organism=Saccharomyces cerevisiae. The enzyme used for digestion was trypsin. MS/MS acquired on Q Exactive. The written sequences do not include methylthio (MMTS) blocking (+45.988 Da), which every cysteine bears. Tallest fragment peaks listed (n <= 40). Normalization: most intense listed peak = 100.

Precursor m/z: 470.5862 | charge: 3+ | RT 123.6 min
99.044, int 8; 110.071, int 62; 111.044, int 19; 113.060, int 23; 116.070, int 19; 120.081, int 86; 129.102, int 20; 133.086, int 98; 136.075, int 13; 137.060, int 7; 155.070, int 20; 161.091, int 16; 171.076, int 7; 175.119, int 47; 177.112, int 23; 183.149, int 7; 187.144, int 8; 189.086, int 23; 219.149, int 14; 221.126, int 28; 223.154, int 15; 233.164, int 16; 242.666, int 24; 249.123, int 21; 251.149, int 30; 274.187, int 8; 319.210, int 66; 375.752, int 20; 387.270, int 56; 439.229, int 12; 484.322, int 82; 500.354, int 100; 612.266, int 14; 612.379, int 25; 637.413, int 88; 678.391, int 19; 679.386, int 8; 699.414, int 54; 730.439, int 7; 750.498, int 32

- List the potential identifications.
  1. TFTDFVSGAPIVR - confident

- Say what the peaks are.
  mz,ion
120.081,Imm-F
175.119,y_1
221.126,a_2
242.666,y_4++
249.123,b_2
274.187,y_2
387.270,y_3
484.322,y_4
612.266,b_5
612.379,y_6
699.414,y_7

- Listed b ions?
  b2 and b5.

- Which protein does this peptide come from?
  Y' element ATP-dependent helicase YJL225C (YJL225C, P40889), residues 172 to 184 (shared; other genes: 10).

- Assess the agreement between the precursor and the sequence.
  Taking 470.5856 as the calculated m/z, the error equals +1.2 ppm.

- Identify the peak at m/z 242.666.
  The peak at m/z 242.666 comes from y_4++, that is, the last 4 residues (PIVR), charge 2+.